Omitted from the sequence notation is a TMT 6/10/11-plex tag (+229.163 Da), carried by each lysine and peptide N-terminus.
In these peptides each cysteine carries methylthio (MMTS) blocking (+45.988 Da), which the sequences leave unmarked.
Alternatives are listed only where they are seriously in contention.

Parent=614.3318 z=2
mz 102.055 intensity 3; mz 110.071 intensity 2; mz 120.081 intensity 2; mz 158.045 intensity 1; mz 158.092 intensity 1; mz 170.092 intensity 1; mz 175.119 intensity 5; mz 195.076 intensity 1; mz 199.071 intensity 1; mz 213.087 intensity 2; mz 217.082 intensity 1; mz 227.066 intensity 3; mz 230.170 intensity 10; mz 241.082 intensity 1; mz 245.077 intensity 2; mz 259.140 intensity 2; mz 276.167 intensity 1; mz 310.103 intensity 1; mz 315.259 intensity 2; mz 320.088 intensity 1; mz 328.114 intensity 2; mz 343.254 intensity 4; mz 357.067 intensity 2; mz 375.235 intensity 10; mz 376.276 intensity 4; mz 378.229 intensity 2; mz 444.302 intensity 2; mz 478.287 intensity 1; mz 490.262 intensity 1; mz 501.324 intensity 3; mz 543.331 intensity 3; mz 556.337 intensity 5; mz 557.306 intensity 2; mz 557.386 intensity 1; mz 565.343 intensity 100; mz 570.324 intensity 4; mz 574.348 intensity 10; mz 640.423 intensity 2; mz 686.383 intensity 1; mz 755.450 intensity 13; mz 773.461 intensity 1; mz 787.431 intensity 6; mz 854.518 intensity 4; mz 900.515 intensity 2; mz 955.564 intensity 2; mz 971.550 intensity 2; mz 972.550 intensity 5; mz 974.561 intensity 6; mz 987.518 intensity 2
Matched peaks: 175.119 -> y1; 276.167 -> y2; 375.235 -> y3; 490.262 -> y4; 343.254 -> b1; 444.302 -> b2; 557.386 -> b3; 158.092 -> y1-NH3; 259.140 -> y2-NH3; 686.383 -> y6-H3PO4; 787.431 -> y7-H3PO4; 640.423 -> b4-H3PO4; 755.450 -> b5-H3PO4; 854.518 -> b6-H3PO4; 955.564 -> b7-H3PO4; 315.259 -> a1; 565.343 -> parent-H3PO4^2; 230.170 -> tag ion
Candidate peptides:
1. ITLT[Phospho]DVTR - 99%
PTMs: phosphorylation on T4
Formula: C47[13C]4H92N12[15N]O19P
Monoisotopic mass: 1226.6475 Da
Precursor mass error: +1.3 ppm
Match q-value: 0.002
Taxon: Mus musculus
Precursor neutral mass: 1226.649 Da
Order not shown by the fragments: none

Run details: Taxon: Mus musculus. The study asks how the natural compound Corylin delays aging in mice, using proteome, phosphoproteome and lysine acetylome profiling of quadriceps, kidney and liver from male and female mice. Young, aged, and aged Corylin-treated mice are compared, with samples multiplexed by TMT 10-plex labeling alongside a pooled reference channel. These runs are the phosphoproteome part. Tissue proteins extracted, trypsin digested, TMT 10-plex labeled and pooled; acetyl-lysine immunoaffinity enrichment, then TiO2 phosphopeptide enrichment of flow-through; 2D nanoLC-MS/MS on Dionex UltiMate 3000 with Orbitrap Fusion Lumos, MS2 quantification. Protein cleavage by trypsin. Mass spectrometer used: Orbitrap Fusion Lumos.